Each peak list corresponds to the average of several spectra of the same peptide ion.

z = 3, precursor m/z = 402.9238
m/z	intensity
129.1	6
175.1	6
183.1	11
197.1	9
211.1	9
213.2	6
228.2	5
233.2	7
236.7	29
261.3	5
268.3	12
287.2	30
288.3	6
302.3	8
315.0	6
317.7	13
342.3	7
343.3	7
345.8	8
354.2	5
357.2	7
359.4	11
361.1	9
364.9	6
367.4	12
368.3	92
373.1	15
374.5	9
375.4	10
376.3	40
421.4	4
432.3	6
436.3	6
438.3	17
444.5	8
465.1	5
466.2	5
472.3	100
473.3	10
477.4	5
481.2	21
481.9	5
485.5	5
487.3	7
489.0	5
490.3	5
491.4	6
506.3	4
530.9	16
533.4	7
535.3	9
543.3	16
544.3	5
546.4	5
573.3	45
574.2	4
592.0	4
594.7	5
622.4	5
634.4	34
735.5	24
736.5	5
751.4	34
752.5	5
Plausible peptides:
- KVPLPVTPSLR - 99%
Molecular formula: C56H99N15O14
Monoisotopic mass: 1205.7496 Da
Matched intensity: 61%
Bonds covered: 6 of 10
Source protein: Probable L,D-transpeptidase ErfK/SrfK (erfK, P39176)
Residues: 265-275
Species: Escherichia coli
Stretches of unproven order: K1-V2, P3-L4, P8-L10
Fragment ions: 175.1 = y1; 472.3 = y4; 236.7 = y4(2+); 573.3 = y5; 287.2 = y5(2+); 490.3 = y9(2+); 228.2 = b2; 438.3 = b4; 535.3 = b5; 268.3 = b5(2+); 634.4 = b6; 317.7 = b6(2+); 735.5 = b7; 368.3 = b7(2+); 357.2 = y3-H2O; 376.3 = y7-H2O(2+); 530.9 = y10-H2O(2+); 211.1 = b2-NH3; 359.4 = b7-H2O(2+); 473.3 = y4 13C; 574.2 = y5 13C; 736.5 = b7 13C

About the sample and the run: Taxon: Escherichia coli. Tandem mass spectra were obtained by CID. MS2 resolution: low (0.5 m/z tolerance).